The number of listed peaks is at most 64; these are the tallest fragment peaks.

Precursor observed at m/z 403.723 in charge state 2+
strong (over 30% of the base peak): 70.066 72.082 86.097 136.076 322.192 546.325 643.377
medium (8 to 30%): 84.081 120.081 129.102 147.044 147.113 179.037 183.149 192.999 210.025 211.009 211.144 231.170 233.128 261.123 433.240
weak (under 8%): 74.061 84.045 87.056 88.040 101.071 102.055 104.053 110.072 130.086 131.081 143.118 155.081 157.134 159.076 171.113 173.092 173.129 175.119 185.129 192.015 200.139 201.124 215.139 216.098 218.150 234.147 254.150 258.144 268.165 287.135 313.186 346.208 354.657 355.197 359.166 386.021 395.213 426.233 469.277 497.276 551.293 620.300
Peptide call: YPLSGAAK (99%)
Chemical formula: C37H59N9O11
Calculated monoisotopic mass: 805.4334 Da
Bonds covered: 6 of 7
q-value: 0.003
Protein: Stromelysin-2 (MMP10, P09238)
Measured neutral mass: 805.431 Da
Specificity: one end was not made by the enzyme
Residues whose order the peaks leave open: G5-A6
Annotated peaks:
- imm(P), 70.066
- imm(K-NH3), 84.081
- imm(L/I), 86.097
- y1-H2O, 129.102
- y1-NH3, 130.086
- imm(Y), 136.076
- y1, 147.113
- int(PL-CO), 183.149
- y2-H2O, 200.139
- y2-NH3, 201.124
- int(PL), 211.144
- int(SGA), 216.098
- y2, 218.150
- a2, 233.128
- int(LSG), 258.144
- b2, 261.123
- int(SGAA), 287.135
- y7-H2O²⁺, 313.186
- y7²⁺, 322.192
- y4, 346.208
- int(PLSG), 355.197
- p-NH3²⁺, 395.213
- int(PLSGA), 426.233
- y5, 433.240
- y6, 546.325
- y7, 643.377

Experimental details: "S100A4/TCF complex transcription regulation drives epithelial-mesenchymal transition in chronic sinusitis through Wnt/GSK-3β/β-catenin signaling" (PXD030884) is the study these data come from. Sampled organism(s): Homo sapiens. Label-free proteomic comparison of nasal mucosal tissue from patients with chronic rhinosinusitis and matched non-CRS control subjects, to find differentially expressed proteins linked to epithelial-mesenchymal transition. Only one CRS patient run is present in this deposit. Conditions of this sample: material: nasal mucosa tissue; clinical group: chronic rhinosinusitis. The proteins were cleaved with trypsin. MS instrument: Q Exactive HF | fragmentation: HCD.